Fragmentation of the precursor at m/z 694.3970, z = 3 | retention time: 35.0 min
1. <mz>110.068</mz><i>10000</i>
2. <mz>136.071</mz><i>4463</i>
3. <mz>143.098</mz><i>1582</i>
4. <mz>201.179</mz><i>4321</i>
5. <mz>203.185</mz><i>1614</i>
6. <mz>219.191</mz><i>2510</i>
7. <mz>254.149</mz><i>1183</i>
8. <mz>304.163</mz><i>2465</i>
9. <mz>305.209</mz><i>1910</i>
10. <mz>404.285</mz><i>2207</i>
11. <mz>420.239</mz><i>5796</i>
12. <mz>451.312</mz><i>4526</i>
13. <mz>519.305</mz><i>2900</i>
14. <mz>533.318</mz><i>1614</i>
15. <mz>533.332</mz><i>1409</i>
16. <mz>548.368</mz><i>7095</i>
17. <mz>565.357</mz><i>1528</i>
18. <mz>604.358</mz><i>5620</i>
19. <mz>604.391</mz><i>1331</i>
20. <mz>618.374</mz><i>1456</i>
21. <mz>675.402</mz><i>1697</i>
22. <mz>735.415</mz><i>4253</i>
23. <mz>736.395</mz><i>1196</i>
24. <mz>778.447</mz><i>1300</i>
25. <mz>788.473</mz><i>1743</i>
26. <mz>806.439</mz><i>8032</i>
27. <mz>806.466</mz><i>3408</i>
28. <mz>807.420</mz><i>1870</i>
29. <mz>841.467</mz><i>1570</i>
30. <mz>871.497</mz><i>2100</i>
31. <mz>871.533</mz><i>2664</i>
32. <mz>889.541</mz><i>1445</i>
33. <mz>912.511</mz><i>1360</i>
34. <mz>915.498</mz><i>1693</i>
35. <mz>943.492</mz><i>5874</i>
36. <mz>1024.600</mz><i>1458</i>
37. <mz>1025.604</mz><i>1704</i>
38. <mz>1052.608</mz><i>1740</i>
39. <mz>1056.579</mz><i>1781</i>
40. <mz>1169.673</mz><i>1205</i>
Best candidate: (+304.21)-DIAMAHILAFENK(+304.21)
Probability correct: 99%
Formula: C80[13C]14H153N23[15N]2O25S | Monoisotopic mass: 2080.1601 Da | Error: +4.4 ppm | Backbone bonds with an ion: 11 of 12 | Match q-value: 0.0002 | Precursor neutral mass: 2080.169 Da | Order not shown by the fragments: F10-E11
Annotation: 110.068 = immonium H | 420.239 = b1+ | 451.312 = y1+ | 533.318 = b2+ | 565.357 = y2+ | 604.358 = b3+ | 735.415 = b4+ | 778.447 = a5+ | 806.439 = b5+ | 807.420 = b12-NH3++ | 841.467 = y4+ | 912.511 = y5+ | 915.498 = a6+ | 943.492 = b6+ | 1025.604 = y6+ | 1056.579 = b7+ | 1169.673 = b8+

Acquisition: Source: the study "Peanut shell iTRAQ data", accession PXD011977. Taxon: Arachis hypogaea. Sample conditions: run type: fraction series; material: shell; extract: high-pH reversed-phase peptide fraction; itraq channels: mixed treatment conditions. The proteins were cleaved with trypsin. Recorded on TripleTOF 5600.